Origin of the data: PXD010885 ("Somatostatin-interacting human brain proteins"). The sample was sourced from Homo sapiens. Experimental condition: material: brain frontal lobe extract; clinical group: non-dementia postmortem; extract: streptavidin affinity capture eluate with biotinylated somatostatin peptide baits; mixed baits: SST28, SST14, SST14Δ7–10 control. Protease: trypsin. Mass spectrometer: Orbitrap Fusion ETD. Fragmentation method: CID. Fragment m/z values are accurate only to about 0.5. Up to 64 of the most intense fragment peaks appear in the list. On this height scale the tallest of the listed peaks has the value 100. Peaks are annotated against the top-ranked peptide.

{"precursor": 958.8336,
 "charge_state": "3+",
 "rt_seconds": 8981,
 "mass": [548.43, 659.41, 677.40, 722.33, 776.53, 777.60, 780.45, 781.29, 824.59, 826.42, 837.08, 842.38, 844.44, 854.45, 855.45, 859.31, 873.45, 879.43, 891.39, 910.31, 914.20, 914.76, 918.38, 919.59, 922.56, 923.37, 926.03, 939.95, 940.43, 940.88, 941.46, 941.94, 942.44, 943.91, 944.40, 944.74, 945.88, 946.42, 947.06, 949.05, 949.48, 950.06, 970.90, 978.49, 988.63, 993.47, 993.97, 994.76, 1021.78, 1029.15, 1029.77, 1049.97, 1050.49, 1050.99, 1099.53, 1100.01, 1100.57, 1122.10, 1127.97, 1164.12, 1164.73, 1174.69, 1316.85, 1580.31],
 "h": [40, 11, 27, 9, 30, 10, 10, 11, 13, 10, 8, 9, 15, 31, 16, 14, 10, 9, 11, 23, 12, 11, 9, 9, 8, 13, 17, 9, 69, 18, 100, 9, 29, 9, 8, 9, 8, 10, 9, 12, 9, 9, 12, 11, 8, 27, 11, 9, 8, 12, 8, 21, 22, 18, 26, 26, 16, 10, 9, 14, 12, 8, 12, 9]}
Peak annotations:
  548.43 y2
  659.41 y3-H2O
  677.40 y3
  776.53 y4
  777.60 y4 isotope
  873.45 b7-H2O
  891.39 b7
  943.91 b15^2
  988.63 y6
  993.47 b16^2
  1099.53 b18^2
  1164.12 b19^2
  1316.85 y19^2
Rank 1: LEQLFEMADQYQYQVVLVEPK[iTRAQ8plex], 90%
PTMs: an iTRAQ 8-plex tag on K21
Calculated mass: 2873.4828 Da
Precursor mass error: -1.3 ppm
Bond coverage: 7 of 20
Organism: Homo sapiens
Measured neutral mass: 2873.479 Da
Order taken from the database: L1-E2, Q3-M7, A8-V15, P20-K21